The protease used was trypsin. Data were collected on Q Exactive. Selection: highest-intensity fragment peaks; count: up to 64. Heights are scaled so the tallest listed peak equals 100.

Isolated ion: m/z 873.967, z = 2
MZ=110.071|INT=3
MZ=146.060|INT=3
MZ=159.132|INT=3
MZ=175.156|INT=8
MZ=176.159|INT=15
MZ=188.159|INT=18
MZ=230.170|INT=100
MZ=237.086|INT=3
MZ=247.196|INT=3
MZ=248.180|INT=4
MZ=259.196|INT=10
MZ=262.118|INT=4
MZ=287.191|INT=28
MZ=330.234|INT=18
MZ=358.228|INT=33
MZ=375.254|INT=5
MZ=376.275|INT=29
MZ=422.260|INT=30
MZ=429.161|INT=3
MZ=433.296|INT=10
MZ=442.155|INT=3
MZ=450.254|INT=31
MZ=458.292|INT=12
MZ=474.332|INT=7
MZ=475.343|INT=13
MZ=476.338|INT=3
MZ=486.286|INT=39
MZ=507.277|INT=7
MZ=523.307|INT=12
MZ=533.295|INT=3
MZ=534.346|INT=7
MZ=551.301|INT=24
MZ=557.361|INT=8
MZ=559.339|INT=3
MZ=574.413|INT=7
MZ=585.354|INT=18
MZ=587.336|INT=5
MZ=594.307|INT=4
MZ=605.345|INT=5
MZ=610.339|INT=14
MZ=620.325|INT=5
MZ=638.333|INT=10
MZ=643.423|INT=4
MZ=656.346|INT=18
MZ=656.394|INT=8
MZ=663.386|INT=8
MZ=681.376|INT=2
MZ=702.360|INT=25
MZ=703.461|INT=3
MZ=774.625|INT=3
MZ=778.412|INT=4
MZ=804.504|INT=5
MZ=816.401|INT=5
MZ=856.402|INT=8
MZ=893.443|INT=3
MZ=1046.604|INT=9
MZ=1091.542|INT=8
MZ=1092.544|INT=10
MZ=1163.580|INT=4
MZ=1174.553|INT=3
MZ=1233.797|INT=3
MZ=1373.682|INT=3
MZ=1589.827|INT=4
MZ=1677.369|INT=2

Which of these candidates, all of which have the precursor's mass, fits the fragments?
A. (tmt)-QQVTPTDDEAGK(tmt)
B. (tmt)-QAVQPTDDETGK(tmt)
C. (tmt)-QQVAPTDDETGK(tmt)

Answer: C ((tmt)-QQVAPTDDETGK(tmt)). b and y ions matched in the spectrum: 5 for A, 9 for B and 11 for C.

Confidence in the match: 99%
Peak identities: whole tag 230.17, a1 330.23, b1 358.23, y1 376.28, internal-PTDD 429.16, y2 433.30, a2 458.29, b2 486.29, y3 534.35, a3 557.36, b3 585.35, b4 656.39, y4 663.39, y5 778.41, y6 893.44, y8 1091.54, y8 isotope 1092.54